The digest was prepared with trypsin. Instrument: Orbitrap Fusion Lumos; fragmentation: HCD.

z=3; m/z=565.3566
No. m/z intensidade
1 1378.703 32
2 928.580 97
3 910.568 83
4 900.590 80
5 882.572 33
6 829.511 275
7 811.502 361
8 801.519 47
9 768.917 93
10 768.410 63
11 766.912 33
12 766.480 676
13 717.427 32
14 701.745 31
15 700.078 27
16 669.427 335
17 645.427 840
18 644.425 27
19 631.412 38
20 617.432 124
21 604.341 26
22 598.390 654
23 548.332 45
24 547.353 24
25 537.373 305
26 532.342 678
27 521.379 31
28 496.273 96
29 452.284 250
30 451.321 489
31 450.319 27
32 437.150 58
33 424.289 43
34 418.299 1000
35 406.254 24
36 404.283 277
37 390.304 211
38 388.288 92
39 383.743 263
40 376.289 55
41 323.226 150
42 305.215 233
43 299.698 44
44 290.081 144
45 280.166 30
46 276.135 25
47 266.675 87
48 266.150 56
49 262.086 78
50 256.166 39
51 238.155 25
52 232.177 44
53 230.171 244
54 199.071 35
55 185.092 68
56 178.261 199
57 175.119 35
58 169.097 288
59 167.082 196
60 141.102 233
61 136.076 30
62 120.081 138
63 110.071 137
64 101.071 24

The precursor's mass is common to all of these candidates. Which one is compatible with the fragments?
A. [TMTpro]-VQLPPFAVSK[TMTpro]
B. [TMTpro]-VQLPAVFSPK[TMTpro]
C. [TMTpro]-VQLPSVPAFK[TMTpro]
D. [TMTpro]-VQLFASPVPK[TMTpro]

C, namely [TMTpro]-VQLPSVPAFK[TMTpro]. The b and y ion matches total 4 for A, 4 for B, 11 for C and 4 for D.

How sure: secure
Explained peaks: 101.07 [Q immonium], 120.08 [F immonium], 141.10 [int(PA-28)], 167.08 [int(PS-18)], 169.10 [int(PA)], 185.09 [int(PS)], 299.70 [y2^2+], 305.22 [cleaved tag], 376.29 [a1], 383.74 [y4^2+], 404.28 [b1], 451.32 [y1], 532.34 [b2], 598.39 [y2], 617.43 [a3], 645.43 [b3], 669.43 [y3], 766.48 [y4], 801.52 [a5], 811.50 [b5-18], 829.51 [b5], 900.59 [a6], 910.57 [b6-18], 928.58 [b6]